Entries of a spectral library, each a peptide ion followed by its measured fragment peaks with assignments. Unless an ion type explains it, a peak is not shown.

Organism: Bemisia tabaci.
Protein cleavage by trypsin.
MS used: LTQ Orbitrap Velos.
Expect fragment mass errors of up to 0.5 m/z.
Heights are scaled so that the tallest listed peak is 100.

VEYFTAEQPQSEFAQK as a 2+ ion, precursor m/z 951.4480
493.39	6	y4
612.24	5	a5
640.30	5	b5
693.39	6	b6-18
709.40	7	y6
710.39	4	y6 13C
711.40	10	b6
822.35	8	b7-18
823.43	5	b7-18 13C
837.56	20	y14^2+ or y7
840.34	15	b7
841.41	5	b7 13C
916.39	3	y8-18
934.40	100	y8
935.37	41	y8 13C
968.31	13	b8
969.35	7	b8 13C
1045.36	6	y9-17
1062.39	28	y9
1063.39	16	y9 13C
1173.43	3	y10-18
1191.44	21	y10
1192.40	15	y10 13C
1262.42	19	y11
1363.47	12	y12
1364.42	8	y12 13C
1391.48	3	b12-18
1409.54	6	b12
1410.47	3	b12 13C
1556.53	6	b13
1557.50	4	b13 13C
1755.56	5	b15
1756.59	5	b15 13C
Posterior probability: 99%

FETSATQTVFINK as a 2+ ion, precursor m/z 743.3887
261.22	8	y2
504.23	13	y4-17
518.22	8	b5-18
521.30	43	y4
596.35	26	y11-18^2+
620.39	9	y5
721.44	27	y6
734.40	100	p-18^2+
947.28	17	b9-18
950.39	36	y8
951.44	12	y8 13C
965.39	9	b9
1021.42	13	y9
1108.43	12	y10
1112.35	6	b10
1209.45	26	y11
1210.49	8	y11 13C
1225.45	7	b11
Posterior probability: 90%

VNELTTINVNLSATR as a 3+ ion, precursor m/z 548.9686
214.17	9	b2
347.38	27	y3
386.52	9	b7^2+
434.39	100	y4 or b8-18^2+
437.92	22	y8^2+
443.48	8	b8^2+
456.36	19	b4
483.93	9	b9-18^2+
492.76	41	b9^2+
494.30	22	y9^2+
529.24	17	y5-18 or a5
539.33	29	b5-18
557.15	18	b5
595.46	26	y11^2+
597.48	19	b11-18^2+
606.38	65	b11^2+
640.40	19	b6-18
649.76	10	b12^2+
651.98	15	y12^2+
658.27	22	b6
661.33	85	y6
662.35	10	y6 13C
716.45	17	y13^2+
760.34	11	y7
771.44	20	b7
874.40	29	y8
875.48	9	y8 13C
885.46	27	b8
886.38	10	b8 13C
984.39	12	b9
1098.40	14	b10
Posterior probability: 99%

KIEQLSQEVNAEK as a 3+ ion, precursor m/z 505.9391
345.37	15	y6^2+
350.54	80	b6^2+
409.48	41	y7^2+
414.23	15	b7^2+
453.01	48	y8^2+
461.27	55	y4
478.83	86	b8^2+
528.27	33	b9^2+
560.20	82	y5
561.30	18	y5 13C
573.28	14	y10^2+
585.31	11	b10^2+
612.30	91	b5
613.34	21	b5 13C
620.68	11	b11^2+
681.33	12	b6-18
685.49	54	b12^2+
689.28	100	y6
690.38	14	y6 13C
699.39	44	b6
817.36	64	y7
818.41	17	y7 13C
827.49	10	b7
904.31	10	y8
Posterior probability: 99%

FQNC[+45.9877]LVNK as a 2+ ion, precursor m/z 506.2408
244.13	2	y2-17
259.22	8	b2-17
261.23	8	y2
276.24	26	b2
390.36	3	b3
473.39	5	y4
474.46	2	y4 13C
497.12	10	p-18^2+
622.26	11	y5
623.31	4	y5 13C
652.25	4	b5
653.27	1	b5 13C
719.32	2	y6-17
734.29	5	b6-17
735.32	2	b6-17 13C
736.30	100	y6
737.29	28	y6 13C
751.28	5	b6
752.27	2	b6 13C
864.39	3	y7
865.31	3	b7
Posterior probability: 99%